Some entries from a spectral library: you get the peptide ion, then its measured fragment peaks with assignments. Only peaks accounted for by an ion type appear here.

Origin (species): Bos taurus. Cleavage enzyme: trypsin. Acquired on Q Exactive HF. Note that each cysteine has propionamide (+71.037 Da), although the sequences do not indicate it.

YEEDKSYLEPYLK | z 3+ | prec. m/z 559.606
{129.102, 22} "y1-H2O"
{130.086, 8} "y1-NH3"
{136.076, 100} "Y immonium"
{147.113, 12} "y1"
{233.128, 4} "int(PY-CO)"
{242.185, 2} "y2-H2O"
{244.128, 5} "int(DK)"
{260.197, 11} "y2"
{260.660, 4} "y4 2+"
{261.123, 8} "int(PY)"
{265.118, 34} "a2"
{293.113, 14} "b2"
{355.160, 2} "int(EDK-H2O)"
{373.169, 2} "int(EDK)"
{374.206, 5} "int(PYL)"
{423.257, 4} "y3"
{460.200, 1} "int(EDKS)"
{520.312, 36} "y4"
{570.819, 5} "y9 2+"
{628.328, 2} "y10 2+"
{628.834, 2} "y10 2+ M+1"
{631.345, 7} "y5-H2O"
{649.351, 8} "y5"
{665.285, 2} "b5"
{683.846, 11} "y11-H2O 2+"
{692.849, 7} "y11 2+"
{748.368, 9} "y12-H2O 2+"
{752.306, 2} "b6"
{757.374, 10} "y12 2+"
{762.437, 10} "y6"
{897.355, 2} "b7-H2O"
{915.372, 3} "b7"
{925.496, 8} "y7"
{994.516, 2} "y8-H2O"
{1012.535, 12} "y8"
{1028.461, 2} "b8"
Match probability: 99%

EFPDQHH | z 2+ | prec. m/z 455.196
{70.066, 61} "P immonium"
{102.055, 15} "a1"
{110.072, 27} "H immonium"
{120.081, 45} "F immonium"
{156.077, 37} "y1"
{213.087, 9} "int(PD)"
{249.123, 79} "a2"
{259.109, 17} "b2-H2O"
{275.123, 12} "y2-H2O"
{293.134, 7} "y2"
{317.140, 100} "y5 2+"
{341.145, 14} "int(PDQ)"
{421.197, 7} "y3"
{478.204, 26} "int(PDQH)"
{536.217, 18} "y4"
{633.272, 38} "y5"
Match probability: 99%